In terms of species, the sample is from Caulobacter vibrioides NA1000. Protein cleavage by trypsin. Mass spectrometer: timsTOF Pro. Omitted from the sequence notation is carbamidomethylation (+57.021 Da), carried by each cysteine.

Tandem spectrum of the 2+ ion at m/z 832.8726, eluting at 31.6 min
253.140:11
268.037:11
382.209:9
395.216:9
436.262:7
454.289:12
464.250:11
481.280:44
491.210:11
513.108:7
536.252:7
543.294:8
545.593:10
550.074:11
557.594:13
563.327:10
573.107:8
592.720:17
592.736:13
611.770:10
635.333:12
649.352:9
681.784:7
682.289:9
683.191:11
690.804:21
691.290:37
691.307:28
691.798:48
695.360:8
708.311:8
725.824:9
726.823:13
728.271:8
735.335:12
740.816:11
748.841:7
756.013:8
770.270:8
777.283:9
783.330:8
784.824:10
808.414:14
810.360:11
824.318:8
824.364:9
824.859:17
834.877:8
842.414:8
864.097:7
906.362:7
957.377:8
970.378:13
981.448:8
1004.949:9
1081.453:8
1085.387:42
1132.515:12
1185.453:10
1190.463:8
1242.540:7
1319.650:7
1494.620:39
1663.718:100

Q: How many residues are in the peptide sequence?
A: It has 15 residues.

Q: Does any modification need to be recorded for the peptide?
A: Yes, as follows: oxidation on M8.

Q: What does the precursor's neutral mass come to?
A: The calculation (m/z − 1.00728) × 2 returns 1663.731 Da.

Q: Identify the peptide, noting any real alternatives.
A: VANPVVDM[+15.9949]DGDEMTR
How sure: 99%

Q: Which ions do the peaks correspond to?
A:
- b5+, 481.280
- y9+, 1085.387
- y13+, 1494.620
- y12++ iso1, 691.307
- y12++, 690.804
- parent-NH3++ iso1, 824.859
- y8+, 970.378
- y10++, 592.736
- b5-NH3+, 464.250
- b6-NH3+, 563.327
- parent-NH3++, 824.364
- b4+, 382.209
- y12-NH3++, 682.289
- y6+, 708.311
- y14++, 783.330
- b8+, 842.414
- b7+, 695.360
- y4+, 536.252
- y12-H2O++, 681.784
- y8-CH4SO+, 906.362

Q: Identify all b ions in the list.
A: b4, b5, b7 and b8.